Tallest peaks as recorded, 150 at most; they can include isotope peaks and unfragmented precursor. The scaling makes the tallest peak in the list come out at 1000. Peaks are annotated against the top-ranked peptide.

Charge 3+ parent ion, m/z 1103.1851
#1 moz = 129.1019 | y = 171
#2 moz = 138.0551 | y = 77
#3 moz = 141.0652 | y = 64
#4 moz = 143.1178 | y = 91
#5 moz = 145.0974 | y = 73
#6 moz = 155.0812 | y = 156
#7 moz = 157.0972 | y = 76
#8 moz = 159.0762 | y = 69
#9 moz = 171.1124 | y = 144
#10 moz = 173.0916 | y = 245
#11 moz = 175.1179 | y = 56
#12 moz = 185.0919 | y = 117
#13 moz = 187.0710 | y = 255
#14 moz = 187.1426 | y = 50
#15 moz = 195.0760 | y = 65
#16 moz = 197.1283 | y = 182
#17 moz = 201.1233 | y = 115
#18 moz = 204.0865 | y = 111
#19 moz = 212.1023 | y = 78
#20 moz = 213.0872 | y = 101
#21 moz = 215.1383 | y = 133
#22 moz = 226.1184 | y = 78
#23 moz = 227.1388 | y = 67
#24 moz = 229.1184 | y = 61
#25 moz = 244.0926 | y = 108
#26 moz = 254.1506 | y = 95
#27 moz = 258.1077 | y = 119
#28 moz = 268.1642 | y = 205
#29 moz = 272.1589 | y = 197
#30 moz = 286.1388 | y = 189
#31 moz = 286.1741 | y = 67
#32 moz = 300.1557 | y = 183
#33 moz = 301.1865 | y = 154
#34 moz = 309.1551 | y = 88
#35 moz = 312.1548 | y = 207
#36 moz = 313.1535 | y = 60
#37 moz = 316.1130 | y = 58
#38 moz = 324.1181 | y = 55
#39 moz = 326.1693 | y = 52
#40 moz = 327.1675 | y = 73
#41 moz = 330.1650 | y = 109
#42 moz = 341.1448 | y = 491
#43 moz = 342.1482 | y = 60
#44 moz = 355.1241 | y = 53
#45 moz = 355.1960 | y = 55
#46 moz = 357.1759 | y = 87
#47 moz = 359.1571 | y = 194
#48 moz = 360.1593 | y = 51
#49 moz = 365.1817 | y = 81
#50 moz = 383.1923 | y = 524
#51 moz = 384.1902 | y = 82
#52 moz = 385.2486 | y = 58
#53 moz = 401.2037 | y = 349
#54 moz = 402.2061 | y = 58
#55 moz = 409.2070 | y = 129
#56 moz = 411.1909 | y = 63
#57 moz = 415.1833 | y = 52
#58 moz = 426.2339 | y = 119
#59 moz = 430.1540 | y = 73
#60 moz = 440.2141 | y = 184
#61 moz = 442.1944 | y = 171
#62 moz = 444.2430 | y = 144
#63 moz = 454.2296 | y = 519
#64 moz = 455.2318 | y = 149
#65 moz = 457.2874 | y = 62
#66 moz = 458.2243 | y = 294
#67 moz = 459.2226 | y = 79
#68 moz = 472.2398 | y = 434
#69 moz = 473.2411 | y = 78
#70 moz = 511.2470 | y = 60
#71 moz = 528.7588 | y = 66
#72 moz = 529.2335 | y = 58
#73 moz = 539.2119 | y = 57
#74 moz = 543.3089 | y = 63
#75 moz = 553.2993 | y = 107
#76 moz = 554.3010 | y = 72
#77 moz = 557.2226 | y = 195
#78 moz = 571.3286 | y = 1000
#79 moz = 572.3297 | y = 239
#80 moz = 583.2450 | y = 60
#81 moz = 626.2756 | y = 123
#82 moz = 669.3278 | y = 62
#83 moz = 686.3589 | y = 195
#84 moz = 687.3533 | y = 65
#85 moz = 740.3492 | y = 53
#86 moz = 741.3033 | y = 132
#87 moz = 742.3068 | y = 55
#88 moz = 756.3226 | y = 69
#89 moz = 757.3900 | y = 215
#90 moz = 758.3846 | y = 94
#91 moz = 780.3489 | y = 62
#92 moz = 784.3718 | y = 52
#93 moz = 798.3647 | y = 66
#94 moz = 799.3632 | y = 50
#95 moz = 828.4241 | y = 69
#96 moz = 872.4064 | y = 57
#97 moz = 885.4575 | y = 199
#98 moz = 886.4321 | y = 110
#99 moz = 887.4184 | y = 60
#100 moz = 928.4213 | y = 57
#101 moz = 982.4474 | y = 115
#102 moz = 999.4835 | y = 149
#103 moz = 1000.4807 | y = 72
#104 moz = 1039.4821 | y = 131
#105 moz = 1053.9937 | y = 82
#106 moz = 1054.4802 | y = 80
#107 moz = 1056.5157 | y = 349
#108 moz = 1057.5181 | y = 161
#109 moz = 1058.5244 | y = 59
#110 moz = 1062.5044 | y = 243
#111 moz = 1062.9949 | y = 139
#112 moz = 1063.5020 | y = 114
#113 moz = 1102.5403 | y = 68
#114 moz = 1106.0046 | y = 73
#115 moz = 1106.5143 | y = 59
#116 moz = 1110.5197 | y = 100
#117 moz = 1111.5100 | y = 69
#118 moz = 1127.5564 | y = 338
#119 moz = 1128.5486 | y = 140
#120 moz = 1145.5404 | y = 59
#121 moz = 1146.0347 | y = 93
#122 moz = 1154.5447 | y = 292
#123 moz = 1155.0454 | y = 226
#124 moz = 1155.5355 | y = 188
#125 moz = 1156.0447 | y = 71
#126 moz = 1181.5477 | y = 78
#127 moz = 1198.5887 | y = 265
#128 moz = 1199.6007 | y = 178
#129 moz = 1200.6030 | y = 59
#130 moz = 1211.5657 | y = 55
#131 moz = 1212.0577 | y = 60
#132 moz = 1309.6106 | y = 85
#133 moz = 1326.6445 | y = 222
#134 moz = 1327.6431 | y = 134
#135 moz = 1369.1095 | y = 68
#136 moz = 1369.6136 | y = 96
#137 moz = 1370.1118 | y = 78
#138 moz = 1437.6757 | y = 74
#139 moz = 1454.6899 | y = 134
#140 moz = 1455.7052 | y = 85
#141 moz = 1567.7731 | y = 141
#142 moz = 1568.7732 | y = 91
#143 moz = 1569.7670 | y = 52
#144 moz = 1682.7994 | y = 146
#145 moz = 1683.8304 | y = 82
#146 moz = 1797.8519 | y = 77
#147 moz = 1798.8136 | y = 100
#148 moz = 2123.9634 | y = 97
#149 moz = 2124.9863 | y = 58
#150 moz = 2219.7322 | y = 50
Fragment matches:
y_1-H2O: 129.10
internal-AV-CO: 143.12
internal-TA-CO: 145.10
internal-GP: 155.08
internal-VG: 157.10
a_2: 159.08
internal-AV: 171.11
internal-TA: 173.09
internal-PS: 185.09
b_2: 187.07
internal-IT-CO: 187.14
internal-IT-H2O: 197.13
internal-DI-CO: 201.12
internal-NP: 212.10
internal-IT: 215.14
y_2-NH3: 227.14
internal-DI: 229.12
internal-EN: 244.09
internal-AAD: 258.11
a_3: 272.16
internal-VGE: 286.14
y_5 2+: 286.17
b_3: 300.16
y_3: 301.19
internal-PTQ-H2O: 309.16
internal-DIT-H2O: 312.15
internal-GEE: 316.11
internal-PTQ: 327.17
internal-DIT: 330.17
internal-ENP: 341.14
internal-ENP M+1: 342.15
internal-DLQ: 357.18
b_4-H2O: 383.19
b_4: 401.20
b_4 M+1: 402.21
internal-VGEE: 415.18
internal-GEEN: 430.15
internal-PTQD: 442.19
a_5: 444.24
b_5-H2O: 454.23
b_5-H2O M+1: 455.23
y_4: 457.29
b_5: 472.24
b_5 M+1: 473.24
internal-PSPTQ: 511.25
y_11 2+: 528.76
b_6-H2O: 553.30
b_6-H2O M+1: 554.30
internal-PTQDD: 557.22
y_5: 571.33
y_5 M+1: 572.33
internal-PSPTQD: 626.28
y_6-NH3: 669.33
y_6: 686.36
y_7: 757.39
y_8: 828.42
y_9: 885.46
b_9: 886.43
b_10-H2O: 982.45
y_10: 999.48
y_10 M+1: 1000.48
y_11-NH3: 1039.48
y_21-NH3 2+: 1053.99
y_11: 1056.52
y_11 M+1: 1057.52
y_11 M+2: 1058.52
y_21 2+: 1062.50
y_22 2+: 1106.00
y_22 2+ M+1: 1106.51
y_12-NH3: 1110.52
y_12: 1127.56
y_23-H2O 2+: 1145.54
y_23-NH3 2+: 1146.03
y_23 2+: 1154.54
y_23 2+ M+1: 1155.05
y_13-NH3: 1181.55
y_13: 1198.59
y_13 M+1: 1199.60
y_13 M+2: 1200.60
y_24 2+: 1211.57
y_24 2+ M+1: 1212.06
y_14-NH3: 1309.61
y_14: 1326.64
y_14 M+1: 1327.64
y_27 2+: 1369.11
y_27 2+ M+1: 1369.61
y_27 2+ M+2: 1370.11
y_15-NH3: 1437.68
y_15: 1454.69
y_15 M+1: 1455.71
y_16: 1567.77
y_16 M+1: 1568.77
y_16 M+2: 1569.77
y_17: 1682.80
y_18: 1797.85
y_21: 2123.96
Call: ADITAVGEENPSPTQDDLQQAAGNGAADNRGPK
Match confidence: 99%
Could also be: none found
Chemical formula: C134H215N43O55; Calculated mass: 3306.5349 Da; Share of listed intensity explained: 75%; Neutral mass: 3306.533 Da

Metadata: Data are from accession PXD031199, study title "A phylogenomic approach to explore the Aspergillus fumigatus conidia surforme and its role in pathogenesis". Sample details: material: conidial surface peptides (trypsin shaving); medium: potato dextrose agar. Digestion enzyme: trypsin. Source instrument: Q Exactive HF.